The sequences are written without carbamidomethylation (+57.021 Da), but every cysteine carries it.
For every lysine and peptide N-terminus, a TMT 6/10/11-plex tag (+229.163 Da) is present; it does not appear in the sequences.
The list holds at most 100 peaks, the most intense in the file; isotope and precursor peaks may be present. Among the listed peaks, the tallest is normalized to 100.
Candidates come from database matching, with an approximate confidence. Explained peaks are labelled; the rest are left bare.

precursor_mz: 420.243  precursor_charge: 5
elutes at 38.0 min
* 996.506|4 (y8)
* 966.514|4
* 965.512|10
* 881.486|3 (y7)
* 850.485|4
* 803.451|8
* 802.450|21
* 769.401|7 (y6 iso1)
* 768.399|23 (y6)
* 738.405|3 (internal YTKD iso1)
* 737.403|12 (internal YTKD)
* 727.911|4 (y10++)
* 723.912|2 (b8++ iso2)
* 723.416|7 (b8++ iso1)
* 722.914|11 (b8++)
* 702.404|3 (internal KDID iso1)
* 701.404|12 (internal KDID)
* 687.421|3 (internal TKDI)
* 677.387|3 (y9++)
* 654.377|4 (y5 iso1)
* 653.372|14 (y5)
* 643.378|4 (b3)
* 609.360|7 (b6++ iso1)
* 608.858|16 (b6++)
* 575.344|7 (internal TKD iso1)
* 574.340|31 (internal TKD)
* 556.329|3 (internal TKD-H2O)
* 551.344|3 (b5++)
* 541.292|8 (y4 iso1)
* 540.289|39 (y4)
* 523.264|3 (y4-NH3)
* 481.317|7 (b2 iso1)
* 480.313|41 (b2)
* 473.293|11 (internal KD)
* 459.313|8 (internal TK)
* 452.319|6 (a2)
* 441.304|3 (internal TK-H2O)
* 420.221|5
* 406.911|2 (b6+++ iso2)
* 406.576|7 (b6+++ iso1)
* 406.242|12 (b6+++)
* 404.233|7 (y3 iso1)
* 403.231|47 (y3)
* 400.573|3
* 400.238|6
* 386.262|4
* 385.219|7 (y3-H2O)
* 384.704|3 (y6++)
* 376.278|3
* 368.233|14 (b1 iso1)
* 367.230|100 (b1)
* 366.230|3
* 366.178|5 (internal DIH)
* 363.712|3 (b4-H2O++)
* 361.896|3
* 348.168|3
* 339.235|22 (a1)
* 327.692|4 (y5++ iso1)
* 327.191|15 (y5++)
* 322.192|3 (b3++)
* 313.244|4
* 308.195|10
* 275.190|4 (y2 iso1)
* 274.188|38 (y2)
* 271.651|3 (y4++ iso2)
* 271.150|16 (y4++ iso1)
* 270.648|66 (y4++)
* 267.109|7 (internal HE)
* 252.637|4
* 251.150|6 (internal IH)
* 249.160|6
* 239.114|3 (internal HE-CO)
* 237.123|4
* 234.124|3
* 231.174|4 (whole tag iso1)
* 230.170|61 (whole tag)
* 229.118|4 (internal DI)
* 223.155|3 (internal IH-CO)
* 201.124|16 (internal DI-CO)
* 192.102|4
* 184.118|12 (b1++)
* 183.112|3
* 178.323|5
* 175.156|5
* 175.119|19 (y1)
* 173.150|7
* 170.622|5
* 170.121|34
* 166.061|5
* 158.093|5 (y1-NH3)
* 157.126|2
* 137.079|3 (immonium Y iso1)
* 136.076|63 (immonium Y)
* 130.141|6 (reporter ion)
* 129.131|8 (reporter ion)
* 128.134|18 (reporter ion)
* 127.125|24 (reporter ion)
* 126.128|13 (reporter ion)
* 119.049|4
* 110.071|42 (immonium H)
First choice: HLYTKDIDIHEVR (near certain)
Calculated monoisotopic mass: 2096.1784 Da; Intensity explained: 85%; Cleavages seen: 12 of 12; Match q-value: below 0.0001; Protein: Heterogeneous nuclear ribonucleoprotein U (HNRNPU, Q00839); Observed mass: 2096.179 Da

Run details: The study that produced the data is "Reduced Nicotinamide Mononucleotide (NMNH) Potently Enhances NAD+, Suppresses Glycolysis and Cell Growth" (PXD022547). The sample was prepared from Homo sapiens. Sample conditions: material: cultured cells. Digestion enzyme: trypsin. Mass spectrometer Orbitrap Fusion Lumos, fragmentation HCD.